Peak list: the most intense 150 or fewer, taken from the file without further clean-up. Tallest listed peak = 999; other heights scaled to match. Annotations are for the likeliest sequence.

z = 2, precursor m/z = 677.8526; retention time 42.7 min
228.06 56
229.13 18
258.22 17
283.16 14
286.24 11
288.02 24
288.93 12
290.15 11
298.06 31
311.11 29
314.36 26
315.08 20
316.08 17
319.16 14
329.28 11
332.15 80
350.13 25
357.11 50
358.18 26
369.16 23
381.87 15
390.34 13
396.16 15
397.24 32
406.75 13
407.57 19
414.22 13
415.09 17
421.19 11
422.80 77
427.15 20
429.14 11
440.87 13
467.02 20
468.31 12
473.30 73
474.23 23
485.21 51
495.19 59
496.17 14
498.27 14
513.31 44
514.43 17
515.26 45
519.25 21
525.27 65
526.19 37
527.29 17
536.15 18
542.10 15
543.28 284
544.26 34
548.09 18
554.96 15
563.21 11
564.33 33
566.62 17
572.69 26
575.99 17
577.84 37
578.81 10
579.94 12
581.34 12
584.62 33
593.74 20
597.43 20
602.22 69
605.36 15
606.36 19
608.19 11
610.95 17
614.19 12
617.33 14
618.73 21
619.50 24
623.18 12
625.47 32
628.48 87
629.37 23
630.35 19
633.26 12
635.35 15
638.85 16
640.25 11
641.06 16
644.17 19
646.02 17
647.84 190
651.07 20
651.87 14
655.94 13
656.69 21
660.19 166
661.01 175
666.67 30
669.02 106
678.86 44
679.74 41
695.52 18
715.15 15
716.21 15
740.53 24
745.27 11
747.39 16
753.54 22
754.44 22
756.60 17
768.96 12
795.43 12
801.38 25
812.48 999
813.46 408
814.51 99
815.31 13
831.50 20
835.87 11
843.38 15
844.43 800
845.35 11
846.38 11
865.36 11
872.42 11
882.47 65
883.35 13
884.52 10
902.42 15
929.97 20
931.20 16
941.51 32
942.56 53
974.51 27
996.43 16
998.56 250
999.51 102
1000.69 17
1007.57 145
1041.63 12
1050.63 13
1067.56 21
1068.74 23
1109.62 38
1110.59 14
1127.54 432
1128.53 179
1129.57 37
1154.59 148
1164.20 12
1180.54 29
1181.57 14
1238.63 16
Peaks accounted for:
y4+	473.30
y5+	602.22
y7+	812.48
y8+	941.51
y9+	998.56
y10+	1127.54
y10++	564.33
y11++	628.48
b2+	228.06
b3+	357.11
b5+	543.28
b7+	753.54
b8+	882.47
b10+	1067.56
b11+	1180.54
y10-H2O+	1109.62
b4-NH3+	397.24
b5-H2O+	525.27
a5+	515.26
parent-H2O++	669.02
y4+ isotope	474.23
b5+ isotope	544.26
y7+ isotope	813.46
b8+ isotope	883.35
y9+ isotope	999.51
y10+ isotope	1128.53
b11+ isotope	1181.57
Likeliest peptide: VQEGEPLENALR
Estimated probability: 0.99
Monoisotopic mass: 1353.6888 Da; Precursor mass error: +1.3 ppm; Share of listed intensity explained: 47%; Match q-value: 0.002; Protein: Small ribosomal subunit protein bS21 (rpsU, A0A7W7ZC72); Residues: 6-17; Measured neutral mass: 1353.691 Da; Order not fixed by the main ion series: P6-L7, N9-A10

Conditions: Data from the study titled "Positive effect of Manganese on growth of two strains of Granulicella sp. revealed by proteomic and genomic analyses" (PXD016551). Taxon: Granulicella sp. Sample conditions: strain: 5B5; genome: CP046444; material: cells (cytosolic protein extract); time: day 4 of growth; medium: PSYL5 medium. Peptides were generated by digestion with trypsin. Which instrument and fragmentation? LTQ Orbitrap Velos and CID. The fragment scans are low resolution (about ±0.5 m/z).